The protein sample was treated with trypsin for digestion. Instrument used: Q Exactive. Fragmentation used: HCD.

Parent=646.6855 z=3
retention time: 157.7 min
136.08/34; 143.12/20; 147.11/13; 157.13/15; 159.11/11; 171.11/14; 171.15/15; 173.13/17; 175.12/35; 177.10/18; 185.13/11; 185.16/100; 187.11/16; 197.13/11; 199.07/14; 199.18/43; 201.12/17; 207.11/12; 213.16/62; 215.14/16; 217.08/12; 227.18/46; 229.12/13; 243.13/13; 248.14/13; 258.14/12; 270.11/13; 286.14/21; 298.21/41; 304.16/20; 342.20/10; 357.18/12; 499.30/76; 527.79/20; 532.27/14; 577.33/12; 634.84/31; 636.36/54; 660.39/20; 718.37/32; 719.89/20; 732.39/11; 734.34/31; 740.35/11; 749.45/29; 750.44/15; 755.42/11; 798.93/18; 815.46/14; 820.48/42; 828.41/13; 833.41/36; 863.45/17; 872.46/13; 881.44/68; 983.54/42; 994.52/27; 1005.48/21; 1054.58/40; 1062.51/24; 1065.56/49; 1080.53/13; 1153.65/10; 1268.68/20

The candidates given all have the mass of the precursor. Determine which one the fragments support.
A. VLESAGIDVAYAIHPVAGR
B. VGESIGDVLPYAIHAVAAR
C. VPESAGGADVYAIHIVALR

A = VLESAGIDVAYAIHPVAGR. Matched b and y ion counts: 18 for A, 2 for B and 2 for C.

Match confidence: 99%
Ion assignments:
- y1, 175.12
- y5, 499.30
- y6, 636.36
- y7, 749.45
- y8, 820.48
- y9, 983.54
- y10, 1054.58
- y10++, 527.79
- y11, 1153.65
- y11++, 577.33
- y12, 1268.68
- y12++, 634.84
- y14++, 719.89
- y15++, 755.42
- y16++, 798.93
- y17++, 863.45
- b2, 213.16
- b3, 342.20
- a2, 185.16
- internal GI-CO, 143.12
- internal AI-CO, 157.13
- internal GI, 171.11
- internal AI, 185.13
- internal PV, 197.13
- internal ES-H2O, 199.07
- internal ID-CO, 201.12
- internal LE-CO, 215.14
- internal ES, 217.08
- internal ID, 229.12
- internal LE, 243.13
- internal GID, 286.14
- internal AGID, 357.18
- imm Y, 136.08